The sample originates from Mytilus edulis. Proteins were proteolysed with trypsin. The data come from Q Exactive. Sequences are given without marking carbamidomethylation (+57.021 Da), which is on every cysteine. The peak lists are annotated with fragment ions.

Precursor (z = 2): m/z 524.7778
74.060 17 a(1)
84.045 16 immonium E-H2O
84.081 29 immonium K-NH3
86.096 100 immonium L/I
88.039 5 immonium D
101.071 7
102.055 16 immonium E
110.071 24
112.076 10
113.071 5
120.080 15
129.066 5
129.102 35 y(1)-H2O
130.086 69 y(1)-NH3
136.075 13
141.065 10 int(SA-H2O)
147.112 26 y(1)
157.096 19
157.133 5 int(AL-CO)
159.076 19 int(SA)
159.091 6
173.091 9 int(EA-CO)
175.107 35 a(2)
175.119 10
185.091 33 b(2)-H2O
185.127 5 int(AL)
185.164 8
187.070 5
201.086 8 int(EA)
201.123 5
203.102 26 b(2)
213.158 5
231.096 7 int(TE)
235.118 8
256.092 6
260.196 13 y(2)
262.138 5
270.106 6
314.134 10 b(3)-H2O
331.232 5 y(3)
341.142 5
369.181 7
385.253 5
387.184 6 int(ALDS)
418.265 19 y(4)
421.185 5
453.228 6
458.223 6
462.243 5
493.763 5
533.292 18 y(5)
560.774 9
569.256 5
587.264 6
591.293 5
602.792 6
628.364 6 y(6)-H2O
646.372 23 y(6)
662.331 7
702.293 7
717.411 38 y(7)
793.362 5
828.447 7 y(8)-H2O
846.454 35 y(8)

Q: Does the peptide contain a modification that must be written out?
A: The answer is no.

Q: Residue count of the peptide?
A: 10 residues in total.

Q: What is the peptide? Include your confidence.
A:
1. TTEALDSALK - 99%

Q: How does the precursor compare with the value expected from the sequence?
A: theoretical_mz=524.7797; error=-3.6 ppm.

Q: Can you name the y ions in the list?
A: y1, y2, y3, y4, y5, y6, y7 and y8.